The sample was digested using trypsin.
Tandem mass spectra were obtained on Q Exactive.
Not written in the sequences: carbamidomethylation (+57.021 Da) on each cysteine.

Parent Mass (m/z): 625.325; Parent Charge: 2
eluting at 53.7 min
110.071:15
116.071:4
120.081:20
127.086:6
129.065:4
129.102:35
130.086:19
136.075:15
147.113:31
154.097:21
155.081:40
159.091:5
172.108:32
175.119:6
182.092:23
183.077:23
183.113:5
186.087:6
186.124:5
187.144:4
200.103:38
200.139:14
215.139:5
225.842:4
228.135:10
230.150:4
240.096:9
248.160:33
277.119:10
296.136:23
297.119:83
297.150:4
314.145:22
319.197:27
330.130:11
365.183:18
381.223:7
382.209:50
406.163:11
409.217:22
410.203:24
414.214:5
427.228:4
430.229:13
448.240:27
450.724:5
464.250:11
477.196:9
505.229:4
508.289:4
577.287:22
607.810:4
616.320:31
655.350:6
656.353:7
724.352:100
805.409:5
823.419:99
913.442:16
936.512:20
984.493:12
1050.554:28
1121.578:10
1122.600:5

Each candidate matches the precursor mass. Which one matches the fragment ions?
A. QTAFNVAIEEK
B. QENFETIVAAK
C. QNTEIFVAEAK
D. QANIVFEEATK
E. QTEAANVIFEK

D
Looking at matched b and y ions, we get 2 for A, 2 for B, 2 for C, 13 for D and 2 for E.

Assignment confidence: 0.99
Ion assignments:
120.081: immonium F
129.102: y1-H2O+
130.086: y1-NH3+
147.113: y1+
172.108: a2+
182.092: b2-H2O+
183.077: b2-NH3+
186.087: internal-AN
200.103: b2+
200.139: internal-NI-CO
228.135: internal-NI
230.150: y2-H2O+
248.160: y2+
277.119: internal-FE
296.136: b3-H2O+
297.119: b3-NH3+
314.145: b3+
319.197: y3+
330.130: internal-EEA
406.163: internal-FEE
409.217: b4-H2O+
410.203: b4-NH3+
427.228: b4+
430.229: y4-H2O+
448.240: y4+
477.196: internal-FEEA
505.229: internal-VFEE
508.289: b5-H2O+
577.287: y5+
616.320: p-H2O++
655.350: b6-H2O+
724.352: y6+
805.409: y7-H2O+
823.419: y7+
913.442: b8-H2O+
936.512: y8+
1050.554: y9+
1121.578: y10+